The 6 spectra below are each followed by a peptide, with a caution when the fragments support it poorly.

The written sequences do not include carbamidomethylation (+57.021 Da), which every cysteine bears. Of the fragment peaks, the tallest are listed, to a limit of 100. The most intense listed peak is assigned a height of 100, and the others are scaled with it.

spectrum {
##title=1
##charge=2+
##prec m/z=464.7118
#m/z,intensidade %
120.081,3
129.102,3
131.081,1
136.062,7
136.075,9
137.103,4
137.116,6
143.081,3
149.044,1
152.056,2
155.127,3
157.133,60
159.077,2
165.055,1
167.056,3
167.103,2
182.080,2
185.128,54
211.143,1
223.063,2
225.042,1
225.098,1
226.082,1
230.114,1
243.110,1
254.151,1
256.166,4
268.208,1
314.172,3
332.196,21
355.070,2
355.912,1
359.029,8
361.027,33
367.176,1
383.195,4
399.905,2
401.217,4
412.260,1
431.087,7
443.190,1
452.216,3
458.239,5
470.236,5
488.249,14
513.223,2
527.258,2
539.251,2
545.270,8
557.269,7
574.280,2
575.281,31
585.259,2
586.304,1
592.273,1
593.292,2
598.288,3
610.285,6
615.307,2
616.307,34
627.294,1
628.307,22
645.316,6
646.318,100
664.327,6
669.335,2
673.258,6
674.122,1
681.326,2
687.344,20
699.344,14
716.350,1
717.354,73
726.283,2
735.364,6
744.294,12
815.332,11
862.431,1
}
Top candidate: IAASSS(+79.97)FR(+10.01) (50%); IAASS(+79.97)SFR(+10.01) (40%); IAAS(+79.97)SSFR(+10.01) (5%)
Positional isomers that this scan does not fully resolve.
Fragment ions (first sequence): 332.196 = y2; 673.258 = y5; 815.332 = y7; 185.128 = b2; 256.166 = b3; 744.294 = b7; 401.217 = y3-H3PO4; 488.249 = y4-H3PO4; 575.281 = y5-H3PO4; 717.354 = y7-H3PO4; 646.318 = b7-H3PO4; 726.283 = b7-H2O; 157.133 = a2; 131.081 = internal AS-CO; 143.081 = internal AA; 159.077 = internal AS; 230.114 = internal AAS; 120.081 = immonium F

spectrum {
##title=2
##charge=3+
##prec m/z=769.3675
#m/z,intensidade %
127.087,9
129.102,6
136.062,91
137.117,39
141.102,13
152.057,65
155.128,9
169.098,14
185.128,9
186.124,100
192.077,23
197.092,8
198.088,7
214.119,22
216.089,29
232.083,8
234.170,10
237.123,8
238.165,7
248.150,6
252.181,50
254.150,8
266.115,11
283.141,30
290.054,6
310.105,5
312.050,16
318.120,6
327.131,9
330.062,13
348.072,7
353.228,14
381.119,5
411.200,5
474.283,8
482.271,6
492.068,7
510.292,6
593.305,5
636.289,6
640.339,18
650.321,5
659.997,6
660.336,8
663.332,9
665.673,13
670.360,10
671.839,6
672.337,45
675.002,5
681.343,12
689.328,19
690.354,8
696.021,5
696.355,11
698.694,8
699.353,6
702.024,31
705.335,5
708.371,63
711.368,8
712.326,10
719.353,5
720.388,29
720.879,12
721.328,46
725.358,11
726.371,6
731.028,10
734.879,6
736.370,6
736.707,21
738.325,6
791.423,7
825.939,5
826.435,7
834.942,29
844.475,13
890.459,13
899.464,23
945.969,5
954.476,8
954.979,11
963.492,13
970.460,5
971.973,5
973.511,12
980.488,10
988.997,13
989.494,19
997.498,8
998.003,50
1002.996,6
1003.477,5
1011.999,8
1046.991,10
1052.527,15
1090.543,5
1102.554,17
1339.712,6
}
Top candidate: NVS(+79.97)QESLETK(+8.01)EEK(+8.01)PEETPK(+8.01) (95%)
Fragment ions: 155.128 = y1; 252.181 = y2; 353.228 = y3; 482.271 = y4; 708.371 = y6; 844.475 = y7; 973.511 = y8; 1102.554 = y9; 1339.712 = y11; 670.360 = y11 2+; 734.879 = y12 2+; 791.423 = y13 2+; 834.942 = y14 2+; 899.464 = y15 2+; 963.492 = y16 2+; 1046.991 = y17 2+; 214.119 = b2; 381.119 = b3; 137.117 = y1-H2O; 234.170 = y2-H2O; 593.305 = y5-H2O; 690.354 = y6-H2O; 726.371 = y12-NH3 2+; 825.939 = y14-H2O 2+; 890.459 = y15-H2O 2+; 954.476 = y16-H2O 2+; 954.979 = y16-NH3 2+; 998.003 = y17-H3PO4 2+; 197.092 = b2-NH3; 283.141 = b3-H3PO4; 411.200 = b4-H3PO4; 970.460 = b9-H3PO4; 186.124 = a2; 736.707 = precursor-H3PO4 3+; 826.435 = y14-H2O 2+ isotope

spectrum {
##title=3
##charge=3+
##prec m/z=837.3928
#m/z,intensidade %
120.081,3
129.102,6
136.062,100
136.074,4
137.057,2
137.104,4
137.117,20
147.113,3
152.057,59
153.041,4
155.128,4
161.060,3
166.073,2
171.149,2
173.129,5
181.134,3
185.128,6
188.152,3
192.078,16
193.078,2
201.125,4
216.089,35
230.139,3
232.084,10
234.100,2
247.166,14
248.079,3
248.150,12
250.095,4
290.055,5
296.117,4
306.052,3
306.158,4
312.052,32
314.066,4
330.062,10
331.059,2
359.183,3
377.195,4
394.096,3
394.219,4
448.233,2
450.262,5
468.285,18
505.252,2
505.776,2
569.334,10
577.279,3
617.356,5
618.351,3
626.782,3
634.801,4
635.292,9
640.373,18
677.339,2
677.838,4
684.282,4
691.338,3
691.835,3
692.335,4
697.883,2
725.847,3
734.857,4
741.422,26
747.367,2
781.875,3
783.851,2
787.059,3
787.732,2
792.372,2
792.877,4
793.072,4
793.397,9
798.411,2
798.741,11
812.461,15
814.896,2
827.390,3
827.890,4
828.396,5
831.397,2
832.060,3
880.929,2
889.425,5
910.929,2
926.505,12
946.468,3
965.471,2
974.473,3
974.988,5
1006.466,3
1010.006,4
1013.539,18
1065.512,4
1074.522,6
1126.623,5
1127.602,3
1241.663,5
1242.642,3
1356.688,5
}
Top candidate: QK(+8.01)EAGLSQS(+79.97)HDDLSNATATPSVR(+10.01) (60%); QK(+8.01)EAGLS(+79.97)QSHDDLSNATATPSVR(+10.01) (35%)
Positional isomers that this scan does not fully resolve.
Fragment ions (first sequence): 185.128 = y1; 468.285 = y4; 569.334 = y5; 640.373 = y6; 741.422 = y7; 812.461 = y8; 926.505 = y9; 1013.539 = y10; 1126.623 = y11; 1241.663 = y12; 1356.688 = y13; 747.367 = y14 2+; 394.219 = b3; 781.875 = y15-H3PO4 2+; 889.425 = y17-H3PO4 2+; 974.473 = y19-H3PO4 2+; 1010.006 = y20-H3PO4 2+; 1074.522 = y21-H3PO4 2+; 247.166 = b2-H2O; 248.150 = b2-NH3; 377.195 = b3-NH3; 448.233 = b4-NH3; 505.252 = b5-NH3; 617.356 = b6-H2O; 618.351 = b6-NH3; 684.282 = b12-NH3 2+; 783.851 = b14-H2O 2+; 831.397 = precursor-H2O 3+; 974.988 = y19-H3PO4 2+ isotope

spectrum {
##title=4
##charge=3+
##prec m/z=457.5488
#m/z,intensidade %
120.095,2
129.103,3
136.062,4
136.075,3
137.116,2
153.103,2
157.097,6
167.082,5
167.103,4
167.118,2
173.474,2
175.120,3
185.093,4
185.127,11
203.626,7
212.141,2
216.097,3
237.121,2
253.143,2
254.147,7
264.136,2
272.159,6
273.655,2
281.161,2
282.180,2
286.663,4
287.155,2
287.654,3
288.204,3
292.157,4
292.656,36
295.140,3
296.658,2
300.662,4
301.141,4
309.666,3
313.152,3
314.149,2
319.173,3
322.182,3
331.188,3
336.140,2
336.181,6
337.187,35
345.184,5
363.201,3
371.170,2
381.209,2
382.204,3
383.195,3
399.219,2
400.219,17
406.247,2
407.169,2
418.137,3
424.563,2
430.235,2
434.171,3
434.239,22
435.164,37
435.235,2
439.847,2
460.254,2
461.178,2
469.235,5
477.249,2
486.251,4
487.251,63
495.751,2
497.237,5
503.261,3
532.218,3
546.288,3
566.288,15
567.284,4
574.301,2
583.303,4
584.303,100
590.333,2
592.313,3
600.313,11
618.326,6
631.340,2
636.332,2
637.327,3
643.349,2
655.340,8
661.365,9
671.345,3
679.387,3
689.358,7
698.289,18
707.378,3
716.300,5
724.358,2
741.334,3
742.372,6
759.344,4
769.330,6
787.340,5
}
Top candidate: SR(+10.01)T(+79.97)PPSAPSQSR(+10.01) (95%)
Fragment ions: 185.127 = y1; 272.159 = y2; 400.219 = y3; 487.251 = y4; 584.303 = y5; 292.656 = y5 2+; 655.340 = y6; 742.372 = y7; 254.147 = b2; 435.164 = b3; 532.218 = b4; 716.300 = b6; 787.340 = b7; 167.118 = y1-H2O; 382.204 = y3-H2O; 383.195 = y3-NH3; 469.235 = y4-H2O; 566.288 = y5-H2O; 637.327 = y6-H2O; 724.358 = y7-H2O; 237.121 = b2-NH3; 337.187 = b3-H3PO4; 418.137 = b3-NH3; 434.239 = b4-H3PO4; 618.326 = b6-H3PO4; 698.289 = b6-H2O; 309.666 = b6-H3PO4 2+; 689.358 = b7-H3PO4; 769.330 = b7-H2O; 345.184 = b7-H3PO4 2+; 407.169 = a3; 759.344 = a7; 157.097 = internal PS-CO; 167.082 = internal PS-H2O; 185.093 = internal PS; 216.097 = internal SQ; 295.140 = internal PSQ-H2O; 313.152 = internal PSQ; 435.235 = b4-H3PO4 isotope; 567.284 = y5-H2O isotope

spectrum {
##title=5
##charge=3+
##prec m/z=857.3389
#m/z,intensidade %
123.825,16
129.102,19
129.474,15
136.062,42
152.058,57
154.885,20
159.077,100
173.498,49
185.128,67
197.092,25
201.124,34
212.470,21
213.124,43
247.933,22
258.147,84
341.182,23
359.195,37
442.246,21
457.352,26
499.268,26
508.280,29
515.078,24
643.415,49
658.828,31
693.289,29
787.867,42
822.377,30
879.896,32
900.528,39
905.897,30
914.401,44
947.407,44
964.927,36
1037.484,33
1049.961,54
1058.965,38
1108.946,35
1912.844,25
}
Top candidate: TGVTSTS(+79.97)DS(+79.97)EEEGDDQEGEK(+8.01)K(+8.01)R(+10.01) (55%); TGVTS(+79.97)TSDS(+79.97)EEEGDDQEGEK(+8.01)K(+8.01)R(+10.01) (20%); TGVTST(+79.97)SDS(+79.97)EEEGDDQEGEK(+8.01)K(+8.01)R(+10.01) (10%); TGVT(+79.97)STSDS(+79.97)EEEGDDQEGEK(+8.01)K(+8.01)R(+10.01) (5%)
Positional isomers that this scan does not fully resolve.
Fragment ions (first sequence): 185.128 = y1; 457.352 = y3; 643.415 = y5; 900.528 = y7; 508.280 = y8 2+; 658.828 = y11 2+; 787.867 = y13 2+; 159.077 = b2; 258.147 = b3; 359.195 = b4; 442.246 = y7-NH3 2+; 499.268 = y8-H2O 2+; 822.377 = y14-H3PO4 2+; 879.896 = y15-H3PO4 2+; 341.182 = b4-H2O; 201.124 = internal VT

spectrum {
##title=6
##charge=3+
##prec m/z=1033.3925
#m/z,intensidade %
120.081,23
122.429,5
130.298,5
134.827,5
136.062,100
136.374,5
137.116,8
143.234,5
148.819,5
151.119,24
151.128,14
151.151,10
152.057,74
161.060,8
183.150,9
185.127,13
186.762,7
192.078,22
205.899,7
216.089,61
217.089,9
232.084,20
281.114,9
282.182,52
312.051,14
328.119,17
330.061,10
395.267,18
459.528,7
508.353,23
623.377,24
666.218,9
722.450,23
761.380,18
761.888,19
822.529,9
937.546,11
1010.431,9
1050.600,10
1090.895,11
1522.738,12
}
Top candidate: no peptide assigned

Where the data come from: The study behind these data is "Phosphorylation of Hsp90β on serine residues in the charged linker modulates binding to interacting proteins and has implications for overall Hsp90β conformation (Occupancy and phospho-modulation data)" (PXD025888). Taxonomy: Homo sapiens. Note that the instrument was Orbitrap Fusion.